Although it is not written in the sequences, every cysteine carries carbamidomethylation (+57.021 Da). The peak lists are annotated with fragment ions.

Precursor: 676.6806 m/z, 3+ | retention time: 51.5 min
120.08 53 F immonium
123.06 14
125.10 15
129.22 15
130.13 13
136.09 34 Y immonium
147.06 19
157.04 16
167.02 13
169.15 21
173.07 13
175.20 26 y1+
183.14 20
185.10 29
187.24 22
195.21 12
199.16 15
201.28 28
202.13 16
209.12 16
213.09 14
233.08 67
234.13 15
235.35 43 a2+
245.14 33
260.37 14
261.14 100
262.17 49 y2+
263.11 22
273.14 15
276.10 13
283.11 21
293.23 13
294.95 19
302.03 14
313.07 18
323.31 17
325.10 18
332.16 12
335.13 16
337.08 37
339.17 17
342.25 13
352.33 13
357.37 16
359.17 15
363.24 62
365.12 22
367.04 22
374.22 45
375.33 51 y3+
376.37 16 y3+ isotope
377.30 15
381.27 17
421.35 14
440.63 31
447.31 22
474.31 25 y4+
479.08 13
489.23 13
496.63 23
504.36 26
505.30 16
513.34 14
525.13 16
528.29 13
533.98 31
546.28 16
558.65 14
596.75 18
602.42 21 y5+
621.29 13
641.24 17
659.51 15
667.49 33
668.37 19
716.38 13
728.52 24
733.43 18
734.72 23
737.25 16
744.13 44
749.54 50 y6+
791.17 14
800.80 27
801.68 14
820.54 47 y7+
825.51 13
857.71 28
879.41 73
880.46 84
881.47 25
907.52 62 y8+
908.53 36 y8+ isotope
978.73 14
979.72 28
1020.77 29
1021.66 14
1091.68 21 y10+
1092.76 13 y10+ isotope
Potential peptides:
1. YVSITDEEAISAFQVLSR, probability 0.99
Monoisotopic mass: 2027.0211 Da; Precursor mass error: -0.6 ppm; Explained intensity: 22%; Cleavages seen: 9 of 17; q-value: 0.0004; Neutral mass: 2027.020 Da

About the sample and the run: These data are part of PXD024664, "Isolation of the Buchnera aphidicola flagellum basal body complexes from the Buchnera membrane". The sample was prepared from Buchnera aphidicola str. APS (Acyrthosiphon pisum). Tests a procedure to isolate flagellum basal body complexes from the membrane of the aphid endosymbiont Buchnera aphidicola. Samples were taken at five successive purification steps (lysate, pH 10, first spin, third spin, final pellet) and analysed by proteomics to follow the enrichment of flagellum-related proteins. Sample details: strain: APS (symbiont of Acyrthosiphon pisum); material: Buchnera cells isolated from pea aphids; host: Acyrthosiphon pisum line LSR1, 4th instar. The digesting enzyme was trypsin. Data were collected on Orbitrap Fusion. Fragment m/z values are accurate only to about 0.5.